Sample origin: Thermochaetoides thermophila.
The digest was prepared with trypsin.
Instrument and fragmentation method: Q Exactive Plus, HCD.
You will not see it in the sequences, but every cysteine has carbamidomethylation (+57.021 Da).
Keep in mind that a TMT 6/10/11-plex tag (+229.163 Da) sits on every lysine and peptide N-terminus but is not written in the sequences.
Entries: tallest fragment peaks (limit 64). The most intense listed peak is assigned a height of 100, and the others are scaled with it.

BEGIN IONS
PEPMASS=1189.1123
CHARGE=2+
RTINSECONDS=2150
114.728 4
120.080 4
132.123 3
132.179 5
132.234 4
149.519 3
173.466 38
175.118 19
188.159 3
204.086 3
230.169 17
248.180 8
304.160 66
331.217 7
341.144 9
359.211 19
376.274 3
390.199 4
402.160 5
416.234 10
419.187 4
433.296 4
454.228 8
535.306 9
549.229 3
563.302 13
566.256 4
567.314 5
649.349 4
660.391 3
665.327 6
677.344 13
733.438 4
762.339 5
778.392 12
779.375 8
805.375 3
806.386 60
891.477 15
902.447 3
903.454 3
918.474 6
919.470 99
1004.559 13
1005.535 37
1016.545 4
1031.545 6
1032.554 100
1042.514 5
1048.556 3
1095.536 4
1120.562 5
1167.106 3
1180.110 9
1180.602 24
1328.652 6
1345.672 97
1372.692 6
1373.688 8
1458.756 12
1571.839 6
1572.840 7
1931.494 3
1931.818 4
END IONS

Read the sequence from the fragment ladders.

The precursor ion at m/z 1189.1123 carries charge 2+, so its neutral mass is 2376.210 Da.

y ladder from the C-terminus, baseline water + proton = 19.018:
y1 175.118: +156.100 = R
y2 304.160: +129.042 = E
y3 419.187: +115.027 = D
y4 566.256: +147.069 = F
y5 665.327: +99.071 = V
y? 1005.535: +340.208 = an unread stretch
y? 1120.562: +115.027 = D
y? 1345.672: +225.110 = maybe P + Q; order not shown
y? 1458.756: +113.084 = L/I
y? 1571.839: +113.083 = L/I
The gap from the last y ion to the whole peptide (MH+) is 805.38, which corresponds to an unread stretch

b-ion series, N-terminus onward, starting at 1.007 (a proton):
b1 359.211: +358.204 = E with the terminal +229.16
b2 416.234: +57.023 = G
b3 563.302: +147.068 = F
b4 677.344: +114.042 = N
b5 806.386: +129.042 = E
b6 919.470: +113.084 = L/I
b7 1032.554: +113.084 = L/I
b? 1372.692: +340.138 = an unread stretch

These singly charged ions give only part of the sequence: EGFNELL<225.110>D<340.208>VFDER. L = Leu or Ile.

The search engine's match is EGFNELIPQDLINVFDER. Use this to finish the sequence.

- PQ: calculated 225.111, observed 225.110
- LIN: calculated 340.211, observed 340.208
Total: 2376.216 Da calculated, 2376.210 Da from the precursor.

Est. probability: 99%
Peak labels: 120.080 = imm F; 175.118 = y_1; 230.169 = intact tag; 304.160 = y_2; 331.217 = a_1; 341.144 = internal-PQD; 359.211 = b_1; 402.160 = y_3-NH3; 416.234 = b_2; 419.187 = y_3; 454.228 = internal-IPQD; 535.306 = a_3; 549.229 = y_4-NH3; 563.302 = b_3; 566.256 = y_4; 567.314 = internal-PQDLI; 649.349 = a_4; 665.327 = y_5; 677.344 = b_4; 762.339 = y_6-NH3; 778.392 = a_5; 806.386 = b_5; 891.477 = a_6; 902.447 = b_6-NH3; 903.454 = b_6-NH3 M+1; 919.470 = b_6; 1004.559 = a_7; 1005.535 = y_8; 1032.554 = b_7; 1120.562 = y_9; 1180.110 = precursor-H2O²⁺; 1180.602 = precursor-NH3²⁺; 1328.652 = y_11-NH3; 1345.672 = y_11; 1372.692 = b_10; 1373.688 = b_10 M+1; 1458.756 = y_12; 1571.839 = y_13; 1572.840 = y_13 M+1